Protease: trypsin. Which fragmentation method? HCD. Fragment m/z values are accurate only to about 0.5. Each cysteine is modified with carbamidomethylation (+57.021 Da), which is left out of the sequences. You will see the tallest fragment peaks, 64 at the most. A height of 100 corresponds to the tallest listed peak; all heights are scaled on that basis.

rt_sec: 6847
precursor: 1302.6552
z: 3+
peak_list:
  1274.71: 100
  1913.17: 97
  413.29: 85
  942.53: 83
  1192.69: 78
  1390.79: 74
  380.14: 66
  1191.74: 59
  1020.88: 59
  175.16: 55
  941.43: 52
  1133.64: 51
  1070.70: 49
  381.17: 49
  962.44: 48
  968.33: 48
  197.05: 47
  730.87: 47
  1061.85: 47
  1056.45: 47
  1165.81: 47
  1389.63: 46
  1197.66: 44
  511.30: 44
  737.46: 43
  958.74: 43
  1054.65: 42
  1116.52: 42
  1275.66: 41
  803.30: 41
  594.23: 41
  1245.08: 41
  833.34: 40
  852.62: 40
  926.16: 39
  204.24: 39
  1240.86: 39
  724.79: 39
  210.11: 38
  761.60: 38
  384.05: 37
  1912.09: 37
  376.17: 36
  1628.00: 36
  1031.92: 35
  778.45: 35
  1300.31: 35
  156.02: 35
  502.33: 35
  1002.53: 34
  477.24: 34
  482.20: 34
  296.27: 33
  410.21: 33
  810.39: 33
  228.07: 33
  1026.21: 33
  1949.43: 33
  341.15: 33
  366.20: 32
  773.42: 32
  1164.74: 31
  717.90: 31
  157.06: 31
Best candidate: EIHMTEFLDKLDFYVLPVVNIDGYIYTWTTNR [90%]
Mods: none
Theoretical neutral mass: 3904.9386 Da
Bonds covered: 11 of 31
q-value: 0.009
Observed mass: 3904.944 Da
Peak annotations: y1 175.16, y6 778.45, y7 941.43, y8 1054.65, y10 1274.71, y11 1389.63, y16 1912.09, b3 380.14, b4 511.30, b9 1116.52, b13++ 810.39, y10 isotope 1275.66